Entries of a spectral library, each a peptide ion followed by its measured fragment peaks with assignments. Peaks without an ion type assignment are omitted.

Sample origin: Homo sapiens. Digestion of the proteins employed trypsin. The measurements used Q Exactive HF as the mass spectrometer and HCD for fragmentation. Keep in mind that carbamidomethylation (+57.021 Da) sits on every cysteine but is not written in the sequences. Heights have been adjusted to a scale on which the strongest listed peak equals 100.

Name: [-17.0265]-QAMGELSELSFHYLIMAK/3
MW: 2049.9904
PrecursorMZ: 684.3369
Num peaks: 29
129.102 31 y1-H2O
130.086 23 y1-NH3
147.113 41 y1
159.077 10 internal GE-CO
187.071 96 internal GE
189.069 18 internal MG
189.087 15 internal SE-CO
200.140 10 y2-H2O
201.123 18 y2-NH3
217.082 33 internal SE
218.150 48 y2
300.156 13 internal GEL
312.155 27 internal ELS-H2O
314.117 100 b3
318.112 43 internal MGE
330.166 21 internal ELS
349.190 39 y3
371.138 39 b4
462.274 15 y4
500.180 11 b5
527.297 10 internal HYLI
535.231 11 internal SFHY
575.358 16 y5
719.873 11 y12^2
738.422 30 y6
875.480 31 y7
1022.548 18 y8
1109.581 35 y9
1222.655 16 y10
Estimated confidence: almost certain

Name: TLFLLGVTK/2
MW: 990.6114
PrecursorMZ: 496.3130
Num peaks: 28
120.081 18 imm F
129.102 6 y1-H2O
130.087 2 y1-NH3
143.118 5 internal LG-CO
147.113 4 y1
171.113 2 internal LG
187.144 100 a2
215.139 19 b2
227.175 3 internal LL
230.150 4 y2-H2O
233.165 13 internal LF-CO
248.161 16 y2
258.144 2 internal GVT
261.160 10 internal LF
270.181 3 internal LGV
284.197 4 internal LLG
347.229 4 y3
362.208 3 b3
371.229 2 internal LGVT
374.244 2 internal LFL
383.266 1 internal LLGV
386.240 2 y4-H2O
404.250 15 y4
431.265 6 internal FLLG
517.335 18 y5
630.418 12 y6
759.475 1 y7-H2O
777.486 25 y7
Estimated confidence: almost certain

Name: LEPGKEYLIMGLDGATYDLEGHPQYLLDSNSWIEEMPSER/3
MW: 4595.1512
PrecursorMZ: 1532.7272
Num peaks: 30
175.119 24 y1
186.124 22 internal GK
215.139 16 a2
243.134 16 b2
283.176 100 internal PGK
412.219 42 internal EPGK
488.246 73 y4
575.281 32 internal PGKEY
619.287 51 y5
654.345 22 b6
688.366 85 internal PGKEYL
748.328 29 y6
817.409 20 b7
877.371 39 y7
930.491 22 b8
990.460 24 y8
1043.577 22 b9
1174.620 14 b10
1176.543 16 y9
1263.566 16 y10
1315.619 14 y22^2
1360.583 17 y11-NH3
1464.644 76 y12
1569.207 25 y27^2
1579.667 28 y13
1692.752 27 y14
1711.766 23 y30^2
1777.286 19 y31^2
1968.915 15 y16
2194.006 62 y18
Estimated confidence: almost certain

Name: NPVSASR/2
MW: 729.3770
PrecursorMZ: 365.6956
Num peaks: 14
158.092 9 y1-NH3
169.134 48 internal PV-CO
175.119 57 y1
195.076 15 b2-NH3
197.128 9 internal PV
212.104 13 b2
245.124 8 y2-NH3
258.145 9 internal VSA
262.151 41 y2
294.145 31 b3-NH3
308.675 12 y6^2
333.188 36 y3
420.220 100 y4
519.289 44 y5
Estimated confidence: almost certain

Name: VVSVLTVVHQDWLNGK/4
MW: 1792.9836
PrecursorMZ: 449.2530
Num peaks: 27
129.102 38 y1-H2O
130.086 14 y1-NH3
147.113 21 y1
159.092 28 imm W
171.149 97 a2
173.129 44 internal TV-CO
186.124 13 y2-H2O
187.108 36 y2-NH3
199.144 60 b2
201.123 19 internal TV
204.135 66 y2
209.139 13 internal VH-CO
237.135 33 internal VH
266.126 18 internal HQ
268.166 100 b3-H2O
286.176 34 b3
301.151 30 y3-NH3
318.177 52 y3
367.234 30 b4-H2O
381.152 19 internal HQD
431.259 18 y4
499.248 14 y8^2
617.344 18 y5
732.370 15 y6
843.401 15 y7-NH3
860.428 24 y7
997.483 22 y8
Estimated confidence: almost certain